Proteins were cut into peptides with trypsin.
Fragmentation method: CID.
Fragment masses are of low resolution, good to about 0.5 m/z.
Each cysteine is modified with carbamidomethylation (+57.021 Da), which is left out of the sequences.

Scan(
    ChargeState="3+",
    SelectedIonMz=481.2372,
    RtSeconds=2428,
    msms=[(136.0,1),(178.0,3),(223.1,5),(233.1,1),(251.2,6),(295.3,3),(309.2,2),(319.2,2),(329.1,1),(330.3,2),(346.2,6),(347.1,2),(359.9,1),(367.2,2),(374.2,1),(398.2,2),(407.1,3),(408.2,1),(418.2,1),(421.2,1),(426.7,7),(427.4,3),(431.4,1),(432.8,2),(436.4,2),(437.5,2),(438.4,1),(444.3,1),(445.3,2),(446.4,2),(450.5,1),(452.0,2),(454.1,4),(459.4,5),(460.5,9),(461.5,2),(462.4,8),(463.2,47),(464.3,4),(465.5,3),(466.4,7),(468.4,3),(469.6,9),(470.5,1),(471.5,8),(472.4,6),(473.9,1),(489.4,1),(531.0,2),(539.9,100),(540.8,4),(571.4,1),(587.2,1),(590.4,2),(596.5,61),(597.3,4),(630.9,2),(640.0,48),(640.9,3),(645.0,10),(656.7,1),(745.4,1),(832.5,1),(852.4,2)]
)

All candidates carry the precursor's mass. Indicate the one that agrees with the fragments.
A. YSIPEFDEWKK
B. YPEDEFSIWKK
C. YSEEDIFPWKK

A = YSIPEFDEWKK. Matches among the b and y ions: 9 for A, 3 for B and 4 for C.

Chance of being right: 99%
Fragment ions: 539.9 = y(8)^2, 596.5 = y(9)^2, 640.0 = y(10)^2, 251.2 = b(2), 346.2 = b(3)-18, 223.1 = a(2)